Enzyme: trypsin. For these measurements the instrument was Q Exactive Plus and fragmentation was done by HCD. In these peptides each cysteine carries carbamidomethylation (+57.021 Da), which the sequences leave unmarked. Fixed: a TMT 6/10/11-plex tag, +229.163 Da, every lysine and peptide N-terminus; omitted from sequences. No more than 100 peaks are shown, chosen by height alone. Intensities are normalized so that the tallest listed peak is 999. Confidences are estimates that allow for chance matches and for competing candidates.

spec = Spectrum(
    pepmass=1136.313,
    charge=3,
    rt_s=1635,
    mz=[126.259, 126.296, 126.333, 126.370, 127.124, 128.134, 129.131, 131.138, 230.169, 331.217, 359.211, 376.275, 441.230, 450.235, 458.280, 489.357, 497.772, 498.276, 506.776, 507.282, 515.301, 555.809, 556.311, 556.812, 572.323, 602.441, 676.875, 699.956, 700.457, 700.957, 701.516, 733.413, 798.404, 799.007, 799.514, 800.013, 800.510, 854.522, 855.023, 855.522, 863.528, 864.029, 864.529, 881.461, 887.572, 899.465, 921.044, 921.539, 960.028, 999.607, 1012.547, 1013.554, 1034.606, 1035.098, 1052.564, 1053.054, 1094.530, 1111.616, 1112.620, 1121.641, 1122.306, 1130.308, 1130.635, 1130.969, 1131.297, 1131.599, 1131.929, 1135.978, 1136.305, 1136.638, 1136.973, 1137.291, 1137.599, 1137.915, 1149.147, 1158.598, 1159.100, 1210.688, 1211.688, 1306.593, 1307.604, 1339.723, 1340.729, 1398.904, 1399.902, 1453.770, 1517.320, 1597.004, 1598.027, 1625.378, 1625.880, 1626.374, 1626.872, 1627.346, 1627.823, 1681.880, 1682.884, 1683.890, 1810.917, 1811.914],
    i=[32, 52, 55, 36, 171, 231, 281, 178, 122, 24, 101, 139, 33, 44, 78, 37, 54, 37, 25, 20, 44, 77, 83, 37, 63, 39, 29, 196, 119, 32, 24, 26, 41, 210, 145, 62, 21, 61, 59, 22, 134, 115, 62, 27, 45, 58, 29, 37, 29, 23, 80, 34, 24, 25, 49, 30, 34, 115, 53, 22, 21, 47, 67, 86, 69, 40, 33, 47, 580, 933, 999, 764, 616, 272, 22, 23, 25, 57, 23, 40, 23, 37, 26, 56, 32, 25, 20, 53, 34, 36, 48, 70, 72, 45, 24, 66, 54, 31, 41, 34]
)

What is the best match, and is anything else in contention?
EVGGPETLVVENIDEPTPGKGEVLIK
Est. probability: 0.99
Other contenders: none

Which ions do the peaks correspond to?
1136.97 is prec^3 M+2; 1136.64 is prec^3 M+1; 1136.31 is prec^3; 129.13 is reporter ion; 128.13 is reporter ion; 799.01 is y11^2; 699.96 is y9^2; 131.14 is reporter ion; 127.12 is reporter ion; 799.51 is y11^2 M+1; 376.28 is y1; 863.53 is y12^2; 230.17 is tag ion; 700.46 is y9^2 M+1; 1111.62 is b9; 864.03 is y12^2 M+1; 359.21 is b1; 1130.97 is prec-H2O^3 M+2; 1012.55 is b8; 458.28 is b2; 1131.30 is prec-H2O^3 M+3; 1130.64 is prec-H2O^3 M+1; 1681.88 is b14; 572.32 is b4; 800.01 is y11^2 M+2; 864.53 is y12^2 M+2; 854.52 is y12-H2O^2; 855.02 is y12-H2O^2 M+1; 899.47 is b7; 1210.69 is b10; 1398.90 is y9; 1682.88 is b14 M+1; 1112.62 is b9 M+1; 1597.00 is y11; 1130.31 is prec-H2O^3; 887.57 is y6; 515.30 is b3; 1810.92 is b15; 602.44 is y3; 1339.72 is b11; 921.54 is y13^2 M+1; 489.36 is y2; 1013.55 is b8 M+1; 1811.91 is b15 M+1; 441.23 is internal PETL; 1399.90 is y9 M+1; 700.96 is y9^2 M+2; 1683.89 is b14 M+2; 921.04 is y13^2; 881.46 is b7-H2O; 1340.73 is b11 M+1; 1453.77 is b12; 1034.61 is y15^2; 701.52 is y4; 331.22 is a1; 1211.69 is b10 M+1; 855.52 is y12-H2O^2 M+2; 800.51 is y11^2 M+3

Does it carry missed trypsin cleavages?
1 missed: after K20.